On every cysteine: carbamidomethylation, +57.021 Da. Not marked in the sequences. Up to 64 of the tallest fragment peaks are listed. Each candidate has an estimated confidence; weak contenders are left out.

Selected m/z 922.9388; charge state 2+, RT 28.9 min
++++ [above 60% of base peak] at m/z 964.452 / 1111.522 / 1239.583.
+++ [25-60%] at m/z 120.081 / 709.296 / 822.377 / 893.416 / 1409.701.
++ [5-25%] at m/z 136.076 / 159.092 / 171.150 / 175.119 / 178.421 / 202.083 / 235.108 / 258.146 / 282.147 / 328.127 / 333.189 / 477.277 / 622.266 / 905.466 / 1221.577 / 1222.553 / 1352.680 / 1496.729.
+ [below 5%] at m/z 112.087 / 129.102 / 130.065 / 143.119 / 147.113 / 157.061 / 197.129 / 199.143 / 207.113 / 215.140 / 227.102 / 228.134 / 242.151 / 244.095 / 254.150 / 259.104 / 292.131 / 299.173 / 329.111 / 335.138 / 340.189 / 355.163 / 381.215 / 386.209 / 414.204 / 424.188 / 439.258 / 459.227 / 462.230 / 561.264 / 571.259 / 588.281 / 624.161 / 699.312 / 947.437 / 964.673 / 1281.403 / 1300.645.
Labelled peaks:
| m/z | ion |
|---|---|
| 175.119 | y1 +R |
| 333.189 | y3 +AS |
| 462.230 | y4 +E |
| 622.266 | y5 +C |
| 709.296 | y6 +S |
| 822.377 | y7 +L |
| 893.416 | y8 +A |
| 964.452 | y9 +A |
| 1111.522 | y10 +F |
| 1239.583 | y11 +Q |
| 1352.680 | y12 +L |
| 1409.701 | y13 +G |
| 1496.729 | y14 +S |
| 235.108 | b2 +FS |
| 947.437 | y9-NH3 |
| 1221.577 | y11-H2O |
| 1222.553 | y11-NH3 |
| 588.281 | b6-H2O |
| 207.113 | a2 |
| 202.083 | int SN |
| 242.151 | int LQ |
| 258.146 | int SGL |
| 259.104 | int NSG |
| 299.173 | int GLQ |
| 112.087 | immonium R-NH3 |
| 120.081 | immonium F |
Best match: FSNSGLQFAALSCEASR
Confidence: confident
PTMs: only the fixed ones
Chemical formula: C78H121N23O27S
Theoretical neutral mass: 1843.8523 Da
Residues whose order the peaks leave open: F1-S2, A15-S16

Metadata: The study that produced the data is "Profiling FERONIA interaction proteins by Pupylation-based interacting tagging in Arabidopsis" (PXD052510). The biological source of the sample is Arabidopsis thaliana. The study profiles proteins interacting with the receptor kinase FERONIA in Arabidopsis using pupylation-based proximity tagging (PUP-IT) with FLAG-PupE enrichment. Protoplasts transiently expressing FER-PafA (or PafA alone) and seedlings or flowers of an estradiol-inducible PUP-IT FER transgenic line (estradiol versus DMSO) were analysed in triplicate. Peptides were produced with trypsin as the protease. Instrument: Orbitrap Fusion Lumos, HCD.